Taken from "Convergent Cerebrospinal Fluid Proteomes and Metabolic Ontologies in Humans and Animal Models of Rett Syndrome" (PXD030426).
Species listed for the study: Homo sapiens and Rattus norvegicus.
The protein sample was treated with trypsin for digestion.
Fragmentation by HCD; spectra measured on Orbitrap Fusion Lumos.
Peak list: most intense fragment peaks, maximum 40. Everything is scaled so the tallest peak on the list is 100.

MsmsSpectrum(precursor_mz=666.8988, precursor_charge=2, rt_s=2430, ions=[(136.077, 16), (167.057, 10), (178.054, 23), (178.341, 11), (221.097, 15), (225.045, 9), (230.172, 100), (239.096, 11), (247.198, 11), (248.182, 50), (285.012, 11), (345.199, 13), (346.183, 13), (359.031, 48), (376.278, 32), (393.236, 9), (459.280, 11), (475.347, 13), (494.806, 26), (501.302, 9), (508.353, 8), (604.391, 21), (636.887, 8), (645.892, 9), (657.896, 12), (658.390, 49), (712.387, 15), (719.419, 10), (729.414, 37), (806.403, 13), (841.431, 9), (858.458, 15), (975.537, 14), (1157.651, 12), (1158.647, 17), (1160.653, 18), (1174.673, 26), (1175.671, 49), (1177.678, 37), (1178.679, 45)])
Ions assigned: 376.278 y1 +K[TMT6plex], 475.347 y2 +V, 604.391 y3 +E, 719.419 y4 +D, 494.806 y6++ +RL, 345.199 b1 +[TMT6plex]-D, 501.302 b2 +R, 729.414 b4 +LD, 858.458 b5 +E, 712.387 b4-NH3, 841.431 b5-NH3, 657.896 parent-H2O++, 658.390 parent-NH3++, 230.172 intact tag
What it could be: {"[TMT6plex]-DRLDEVK[TMT6plex]": "secure, 99%"}
PTMs: a TMT 6/10/11-plex tag on the N-terminus and a TMT 6/10/11-plex tag on K7
Monoisotopic mass: 1331.7815 Da
Mass error: +1.2 ppm
Explained intensity: 42%
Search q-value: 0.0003
Source protein: Apolipoprotein E (APOE, P02649)
Residues: 245-251
Taxon: Homo sapiens
Observed mass: 1331.783 Da
Residues the ladder does not order: none